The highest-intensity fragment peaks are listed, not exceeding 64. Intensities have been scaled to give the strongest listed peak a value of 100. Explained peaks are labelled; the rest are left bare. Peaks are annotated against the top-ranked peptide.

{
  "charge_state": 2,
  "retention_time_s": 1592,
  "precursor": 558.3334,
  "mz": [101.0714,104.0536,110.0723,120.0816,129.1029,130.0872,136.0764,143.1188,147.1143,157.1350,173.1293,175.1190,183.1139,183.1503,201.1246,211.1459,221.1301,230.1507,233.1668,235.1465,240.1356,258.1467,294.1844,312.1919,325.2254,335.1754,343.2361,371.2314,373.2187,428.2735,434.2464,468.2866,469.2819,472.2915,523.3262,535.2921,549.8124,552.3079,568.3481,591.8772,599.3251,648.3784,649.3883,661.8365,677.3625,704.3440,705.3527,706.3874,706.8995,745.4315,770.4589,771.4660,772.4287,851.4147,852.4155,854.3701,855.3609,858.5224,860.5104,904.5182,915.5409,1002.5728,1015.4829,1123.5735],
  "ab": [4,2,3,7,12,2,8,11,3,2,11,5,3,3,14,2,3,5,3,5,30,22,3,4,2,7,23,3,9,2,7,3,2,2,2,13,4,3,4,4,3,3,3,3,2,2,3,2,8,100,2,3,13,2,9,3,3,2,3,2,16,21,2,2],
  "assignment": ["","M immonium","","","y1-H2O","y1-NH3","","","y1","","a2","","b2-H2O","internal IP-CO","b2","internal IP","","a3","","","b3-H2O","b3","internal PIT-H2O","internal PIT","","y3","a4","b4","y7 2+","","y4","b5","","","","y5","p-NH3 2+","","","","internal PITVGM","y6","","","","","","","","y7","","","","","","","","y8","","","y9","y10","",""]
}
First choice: ISGIPITVGMK 0.99
Molecular formula: C50H90N12O14S
Explained intensity: 70%
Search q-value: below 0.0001
From protein: Inosine-5'-monophosphate dehydrogenase (guaB, A0A8S0VY11)
Protein's organism: Acididesulfobacillus acetoxydans

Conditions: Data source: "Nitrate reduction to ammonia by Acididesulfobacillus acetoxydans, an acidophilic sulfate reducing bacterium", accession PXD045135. The sample is from Acididesulfobacillus acetoxydans. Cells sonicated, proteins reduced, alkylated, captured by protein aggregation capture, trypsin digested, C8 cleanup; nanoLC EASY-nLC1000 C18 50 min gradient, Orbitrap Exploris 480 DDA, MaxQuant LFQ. Sample conditions: strain: DSM 29876; material: cells; medium: anoxic basal medium with glycerol and yeast extract; time: mid-exponential phase; treatment: nitrate as electron acceptor (20 mM nitrate). Digestion was done with trypsin. MS/MS on Orbitrap Exploris 480, fragmentation by HCD.